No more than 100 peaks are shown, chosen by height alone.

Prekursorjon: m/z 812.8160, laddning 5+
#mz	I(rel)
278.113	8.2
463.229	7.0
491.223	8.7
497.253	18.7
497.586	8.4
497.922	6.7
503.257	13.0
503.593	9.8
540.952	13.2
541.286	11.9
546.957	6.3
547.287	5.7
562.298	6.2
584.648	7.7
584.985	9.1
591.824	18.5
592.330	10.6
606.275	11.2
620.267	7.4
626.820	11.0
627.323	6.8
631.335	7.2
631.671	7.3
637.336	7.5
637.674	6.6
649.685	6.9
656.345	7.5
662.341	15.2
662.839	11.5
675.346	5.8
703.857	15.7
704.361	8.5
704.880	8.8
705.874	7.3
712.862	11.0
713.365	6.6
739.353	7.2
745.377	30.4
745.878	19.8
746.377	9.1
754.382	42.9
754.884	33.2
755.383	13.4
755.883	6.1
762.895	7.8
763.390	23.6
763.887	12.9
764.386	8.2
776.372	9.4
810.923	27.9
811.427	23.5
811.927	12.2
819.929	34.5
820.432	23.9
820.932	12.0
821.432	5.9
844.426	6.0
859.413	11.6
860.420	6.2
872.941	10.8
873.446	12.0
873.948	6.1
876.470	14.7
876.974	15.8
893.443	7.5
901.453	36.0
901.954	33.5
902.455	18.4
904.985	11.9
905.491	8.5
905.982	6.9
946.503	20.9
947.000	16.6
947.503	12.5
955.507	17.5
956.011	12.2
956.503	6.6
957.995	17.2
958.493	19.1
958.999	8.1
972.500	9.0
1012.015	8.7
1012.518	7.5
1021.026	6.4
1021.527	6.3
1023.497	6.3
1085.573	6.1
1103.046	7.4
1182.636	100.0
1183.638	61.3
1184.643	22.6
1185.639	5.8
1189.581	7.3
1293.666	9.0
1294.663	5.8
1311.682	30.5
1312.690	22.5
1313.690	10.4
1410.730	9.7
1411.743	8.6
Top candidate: no reliable match

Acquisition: Sample details: organism: Helicobacter pylori. The sample was digested using trypsin.